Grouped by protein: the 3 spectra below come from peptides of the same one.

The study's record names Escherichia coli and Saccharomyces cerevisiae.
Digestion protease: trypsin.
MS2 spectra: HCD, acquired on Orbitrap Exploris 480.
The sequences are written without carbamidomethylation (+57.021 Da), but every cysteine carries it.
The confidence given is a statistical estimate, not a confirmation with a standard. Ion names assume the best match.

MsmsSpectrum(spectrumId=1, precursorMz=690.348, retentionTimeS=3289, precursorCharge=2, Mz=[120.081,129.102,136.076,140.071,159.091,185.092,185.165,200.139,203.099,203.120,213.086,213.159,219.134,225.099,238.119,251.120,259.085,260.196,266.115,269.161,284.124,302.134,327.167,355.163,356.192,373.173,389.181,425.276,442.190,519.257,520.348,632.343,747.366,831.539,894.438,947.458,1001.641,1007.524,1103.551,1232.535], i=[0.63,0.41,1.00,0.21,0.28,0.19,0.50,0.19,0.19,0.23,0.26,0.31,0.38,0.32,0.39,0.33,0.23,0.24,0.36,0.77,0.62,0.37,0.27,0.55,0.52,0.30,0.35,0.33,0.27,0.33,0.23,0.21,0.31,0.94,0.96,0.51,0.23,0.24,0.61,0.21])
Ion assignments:
269.161 → y2
356.192 → y3
519.257 → y4
632.343 → y5
747.366 → y6
894.438 → y7
1007.524 → y8
302.134 → b3
373.173 → b4
213.086 → b2-18
284.124 → b3-18
355.163 → b4-18
203.099 → a2
225.099 → internal SH
120.081 → immonium F
136.076 → immonium Y
Call: ETAAIFDLYSHL
Chance of being right: 0.99
Other contenders: n/a

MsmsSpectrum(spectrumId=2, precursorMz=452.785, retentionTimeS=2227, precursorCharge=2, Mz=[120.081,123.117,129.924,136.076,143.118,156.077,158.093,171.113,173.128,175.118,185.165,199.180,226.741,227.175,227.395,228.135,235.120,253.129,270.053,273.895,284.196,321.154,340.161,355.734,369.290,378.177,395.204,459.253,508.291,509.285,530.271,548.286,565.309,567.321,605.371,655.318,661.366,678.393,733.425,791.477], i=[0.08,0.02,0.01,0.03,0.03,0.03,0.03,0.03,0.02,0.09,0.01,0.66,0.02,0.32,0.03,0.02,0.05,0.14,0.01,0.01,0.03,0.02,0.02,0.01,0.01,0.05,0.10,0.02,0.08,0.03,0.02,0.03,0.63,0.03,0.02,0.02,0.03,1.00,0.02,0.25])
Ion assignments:
175.118 → y1
395.204 → y3
508.291 → y4
565.309 → y5
678.393 → y6
791.477 → y7
227.175 → b2
158.093 → y1-17
321.154 → y2-17
378.177 → y3-17
548.286 → y5-17
661.366 → y6-17
199.180 → a2
143.118 → internal IG-28
171.113 → internal IG
228.135 → internal GLG
284.196 → internal LIG
136.076 → immonium Y
Call: ILIGLGYR
Chance of being right: 0.99
Other contenders: n/a

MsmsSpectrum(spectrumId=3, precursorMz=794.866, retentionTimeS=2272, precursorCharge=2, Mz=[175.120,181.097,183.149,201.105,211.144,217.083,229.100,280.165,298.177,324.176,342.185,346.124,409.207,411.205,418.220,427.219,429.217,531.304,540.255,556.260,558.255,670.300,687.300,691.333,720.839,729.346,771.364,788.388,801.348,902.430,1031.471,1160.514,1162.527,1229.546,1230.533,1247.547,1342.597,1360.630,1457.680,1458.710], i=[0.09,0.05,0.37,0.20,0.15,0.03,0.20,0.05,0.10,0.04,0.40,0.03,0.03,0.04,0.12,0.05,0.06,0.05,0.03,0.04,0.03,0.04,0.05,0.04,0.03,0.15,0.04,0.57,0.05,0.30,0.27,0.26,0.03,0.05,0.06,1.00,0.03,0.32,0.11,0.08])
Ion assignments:
175.120 → y1
418.220 → y3
531.304 → y4
691.333 → y5
788.388 → y6
902.430 → y7
1031.471 → y8
1160.514 → y9
1247.547 → y10
1360.630 → y11
1457.680 → y12
729.346 → y12^2
229.100 → b2
342.185 → b3
429.217 → b4
558.255 → b5
687.300 → b6
801.348 → b7
771.364 → y6-17
1229.546 → y10-18
720.839 → y12-17^2
324.176 → b3-18
411.205 → b4-18
201.105 → a2
183.149 → internal PI-28
211.144 → internal PI
217.083 → internal SE
280.165 → internal PIS-18
298.177 → internal PIS
346.124 → internal SEE
427.219 → internal PISE
556.260 → internal PISEE
670.300 → internal PISEEN
Call: MPISEENPCLGWR
Chance of being right: 0.99
Other contenders: n/a

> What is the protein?
Phosphoenolpyruvate-dependent phosphotransferase system (ptsP, P37177, Escherichia coli).

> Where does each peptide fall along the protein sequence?
ETAAIFDLYSHL (237-248), MPISEENPCLGWR (511-523), ILIGLGYR (680-687).

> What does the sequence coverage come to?
covered=33; length=748 residues; coverage=4%